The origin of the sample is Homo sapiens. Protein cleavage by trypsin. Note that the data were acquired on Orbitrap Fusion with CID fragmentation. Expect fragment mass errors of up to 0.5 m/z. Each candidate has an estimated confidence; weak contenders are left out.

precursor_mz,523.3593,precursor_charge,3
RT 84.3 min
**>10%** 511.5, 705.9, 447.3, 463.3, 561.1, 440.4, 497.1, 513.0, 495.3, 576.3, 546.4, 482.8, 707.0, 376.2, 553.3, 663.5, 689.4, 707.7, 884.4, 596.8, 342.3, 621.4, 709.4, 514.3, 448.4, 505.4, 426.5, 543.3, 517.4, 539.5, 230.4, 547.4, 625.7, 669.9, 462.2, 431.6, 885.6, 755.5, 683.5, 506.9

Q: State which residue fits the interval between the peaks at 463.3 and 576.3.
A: Measured gap 113.0 versus residue mass 113.1: a match to leucine or isoleucine (L/I).

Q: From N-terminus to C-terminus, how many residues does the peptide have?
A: It has 9 residues.

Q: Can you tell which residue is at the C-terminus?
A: Lysine, symbol K.

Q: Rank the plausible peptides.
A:
#1 [+229.1629]-RIPIK[+42.0106]LISK[+229.1629], probability 0.99

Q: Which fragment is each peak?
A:
376.2,y1
440.4,b5²⁺
463.3,y2
497.1,b6²⁺
517.4,parent-H2O³⁺
553.3,b7²⁺
576.3,y3
596.8,b8²⁺
689.4,y4
709.4,b4

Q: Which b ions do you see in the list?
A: b4, b5, b6, b7 and b8.

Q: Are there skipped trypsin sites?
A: The peptide has 1, after R1.